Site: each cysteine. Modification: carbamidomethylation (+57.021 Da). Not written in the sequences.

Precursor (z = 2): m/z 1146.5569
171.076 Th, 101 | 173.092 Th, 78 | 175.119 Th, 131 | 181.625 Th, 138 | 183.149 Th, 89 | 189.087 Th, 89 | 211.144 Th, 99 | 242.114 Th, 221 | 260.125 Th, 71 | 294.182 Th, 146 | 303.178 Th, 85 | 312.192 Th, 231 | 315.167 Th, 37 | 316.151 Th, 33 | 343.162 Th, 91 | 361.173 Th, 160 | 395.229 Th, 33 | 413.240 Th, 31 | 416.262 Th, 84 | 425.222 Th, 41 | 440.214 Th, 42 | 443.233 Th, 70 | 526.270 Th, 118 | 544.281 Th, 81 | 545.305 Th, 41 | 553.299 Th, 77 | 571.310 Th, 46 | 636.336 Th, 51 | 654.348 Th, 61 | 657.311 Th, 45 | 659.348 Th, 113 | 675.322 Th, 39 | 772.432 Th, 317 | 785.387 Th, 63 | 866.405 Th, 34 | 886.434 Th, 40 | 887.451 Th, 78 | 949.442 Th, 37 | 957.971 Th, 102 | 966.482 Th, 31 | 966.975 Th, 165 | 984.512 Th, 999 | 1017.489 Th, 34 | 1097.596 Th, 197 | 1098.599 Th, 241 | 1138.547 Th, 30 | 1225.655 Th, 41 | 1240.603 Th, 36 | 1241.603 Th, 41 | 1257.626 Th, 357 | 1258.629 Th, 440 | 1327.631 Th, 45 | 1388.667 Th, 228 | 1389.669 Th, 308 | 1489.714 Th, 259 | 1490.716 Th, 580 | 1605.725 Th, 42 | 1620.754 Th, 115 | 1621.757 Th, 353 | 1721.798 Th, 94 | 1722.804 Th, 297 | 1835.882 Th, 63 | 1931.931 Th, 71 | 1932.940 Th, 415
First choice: STATPLTMTMCLPDLNEIQR [very strong]
Modified residues: only the fixed ones
Molecular formula: C95H162N26O33S3
Calculated monoisotopic mass: 2291.0960 Da
Intensity explained: 69%
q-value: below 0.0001
Source protein: GDP-fucose protein O-fucosyltransferase 1 (POFUT1, P83337)
Measured neutral mass: 2291.099 Da
Residues the ladder does not order: S1-T2, P5-L6
Peak identities: 175.119: y1; 303.178: y2; 416.262: y3; 545.305: y4; 659.348: y5; 772.432: y6; 887.451: y7; 984.512: y8; 1097.596: y9; 1257.626: y10; 1388.667: y11; 1489.714: y12; 1620.754: y13; 1721.798: y14; 1931.931: y16; 966.482: y16(2+); 189.087: b2; 260.125: b3; 361.173: b4; 571.310: b6; 1240.603: y10-NH3; 171.076: b2-H2O; 242.114: b3-H2O; 343.162: b4-H2O; 440.214: b5-H2O; 553.299: b6-H2O; 654.348: b7-H2O; 785.387: b8-H2O; 886.434: b9-H2O; 173.092: int TA; 183.149: int PL-CO; 211.144: int PL; 294.182: int TPL-H2O; 312.192: int TPL; 413.240: int TPLT; 443.233: int PLTM; 544.281: int PLTMT; 675.322: int PLTMTM; 1098.599: y9 isotope; 1241.603: y10-NH3 isotope; 1258.629: y10 isotope; 1389.669: y11 isotope

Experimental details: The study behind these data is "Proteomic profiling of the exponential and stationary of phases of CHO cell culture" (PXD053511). The sample comes from Cricetulus griseus. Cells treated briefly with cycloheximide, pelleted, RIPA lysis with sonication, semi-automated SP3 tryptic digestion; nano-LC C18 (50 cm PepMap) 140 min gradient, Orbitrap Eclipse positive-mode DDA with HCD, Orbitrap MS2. Sample conditions: strain: CHO-K1GS (non-antibody producing); material: cell pellet; medium: CD FortiCHO with 4 mM L-glutamine; treatment: cycloheximide before harvest; dose: 100 µg/ml for 5 min; time: 96 h (exponential phase). Proteins were subjected to digestion with trypsin. Fragmentation: HCD; instrument: Orbitrap Eclipse.